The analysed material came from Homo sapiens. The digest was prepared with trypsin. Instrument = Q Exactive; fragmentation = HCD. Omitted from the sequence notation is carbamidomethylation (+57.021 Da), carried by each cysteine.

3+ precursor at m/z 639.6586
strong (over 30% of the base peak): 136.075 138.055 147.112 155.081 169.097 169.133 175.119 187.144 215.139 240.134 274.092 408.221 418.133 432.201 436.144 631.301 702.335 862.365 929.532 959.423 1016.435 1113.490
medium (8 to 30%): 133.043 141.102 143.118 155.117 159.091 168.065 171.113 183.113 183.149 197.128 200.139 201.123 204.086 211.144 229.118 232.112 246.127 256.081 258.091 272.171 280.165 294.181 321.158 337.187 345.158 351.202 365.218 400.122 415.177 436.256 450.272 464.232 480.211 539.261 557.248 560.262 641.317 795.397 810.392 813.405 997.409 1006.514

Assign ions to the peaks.
175.119 = y(1) +R, 432.201 = y(3) +PC, 560.262 = y(4) +Q, 631.301 = y(5) +A, 702.335 = y(6) +A, 862.365 = y(7) +C, 959.423 = y(8) +P, 480.211 = y(8)²⁺, 1016.435 = y(9) +G, 1113.490 = y(10) +P, 557.248 = y(10)²⁺, 197.128 = b(2) +PV, 294.181 = b(3) +P, 365.218 = b(4) +A, 436.256 = b(5) +A, 415.177 = y(3)-NH3, 169.133 = a(2), 240.134 = internal PAA, 337.187 = internal PAAP, 450.272 = internal PAAPL, 133.043 = imm(C(cam))

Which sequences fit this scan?
PVPAAPLSAPGPCAAQPCR
Est. probability: 0.99

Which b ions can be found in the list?
b2, b3, b4 and b5.

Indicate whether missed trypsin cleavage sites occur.
Zero.